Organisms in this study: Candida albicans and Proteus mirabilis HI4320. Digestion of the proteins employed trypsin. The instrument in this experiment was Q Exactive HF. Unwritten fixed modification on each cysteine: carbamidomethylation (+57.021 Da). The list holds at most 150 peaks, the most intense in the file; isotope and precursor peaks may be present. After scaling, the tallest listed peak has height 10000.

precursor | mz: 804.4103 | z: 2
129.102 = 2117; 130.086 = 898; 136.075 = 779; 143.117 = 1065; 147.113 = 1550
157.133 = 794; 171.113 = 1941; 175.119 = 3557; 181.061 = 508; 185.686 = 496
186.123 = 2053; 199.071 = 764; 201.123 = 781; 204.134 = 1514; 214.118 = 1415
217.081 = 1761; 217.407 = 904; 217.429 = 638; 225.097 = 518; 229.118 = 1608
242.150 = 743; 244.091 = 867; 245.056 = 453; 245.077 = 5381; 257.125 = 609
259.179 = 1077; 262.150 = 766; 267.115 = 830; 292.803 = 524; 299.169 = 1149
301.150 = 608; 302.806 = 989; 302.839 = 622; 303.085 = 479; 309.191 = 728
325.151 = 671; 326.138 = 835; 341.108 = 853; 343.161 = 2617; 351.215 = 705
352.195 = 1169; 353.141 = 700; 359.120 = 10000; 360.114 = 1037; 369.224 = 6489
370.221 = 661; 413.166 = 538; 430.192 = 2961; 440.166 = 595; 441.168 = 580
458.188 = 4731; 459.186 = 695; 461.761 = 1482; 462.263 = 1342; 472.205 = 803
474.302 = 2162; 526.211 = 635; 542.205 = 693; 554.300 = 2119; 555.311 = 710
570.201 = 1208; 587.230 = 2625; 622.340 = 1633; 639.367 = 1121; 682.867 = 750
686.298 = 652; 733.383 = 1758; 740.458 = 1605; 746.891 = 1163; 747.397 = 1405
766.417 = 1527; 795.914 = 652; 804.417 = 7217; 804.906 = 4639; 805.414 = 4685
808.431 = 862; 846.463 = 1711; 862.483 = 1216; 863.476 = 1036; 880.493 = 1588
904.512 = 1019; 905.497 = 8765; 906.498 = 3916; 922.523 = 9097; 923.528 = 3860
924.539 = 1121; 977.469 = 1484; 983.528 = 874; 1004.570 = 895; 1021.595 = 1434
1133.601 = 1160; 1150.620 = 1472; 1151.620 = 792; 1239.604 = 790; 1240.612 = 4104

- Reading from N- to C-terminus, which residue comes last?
  Arginine, R.

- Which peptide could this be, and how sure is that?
  DENVEVPSVGGRPPR 0.99

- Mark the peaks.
  b3 = 359.120, y9 = 922.523, y9-NH3 = 905.497, y3 = 369.224, b2 = 245.077, b4 = 458.188, y9-NH3 iso1 = 906.498, y9 iso1 = 923.528, y1 = 175.119, a4 = 430.192, b5 = 587.230, internal ENV = 343.161, internal PSVGGR = 554.300, internal NV-CO = 186.123, a2 = 217.081, y6-NH3 = 622.340, internal VE = 229.118, y9++ = 461.761, y11 = 1150.620, y10 = 1021.595, internal NV = 214.118, y14++ iso1 = 747.397, y9++ iso1 = 462.263, b5-NH3 = 570.201, y3-NH3 = 352.195, y14++ = 746.891, y11-NH3 = 1133.601, y9 iso2 = 924.539, y6 = 639.367, y9-H2O = 904.512, y10-NH3 = 1004.570, internal EN = 244.091, b3-H2O = 341.108, internal ENVE = 472.205, y11 iso1 = 1151.620, b12 = 1239.604, internal VE-CO = 201.123, y3-H2O = 351.215, internal ENV-H2O = 325.151, internal VGGR = 370.221, b6 = 686.298, internal SVGG = 301.150

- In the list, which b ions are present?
  b2, b3, b4, b5, b6 and b12.

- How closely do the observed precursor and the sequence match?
  The calculated m/z comes out at 804.4104, for an error of -0.2 ppm.

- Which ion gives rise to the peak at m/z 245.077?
  Peak m/z 245.077 -> b2: the first 2 residues (DE), charge 1+.

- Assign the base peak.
  The peak at m/z 359.120 comes from b3, that is, the first 3 residues (DEN), charge 1+.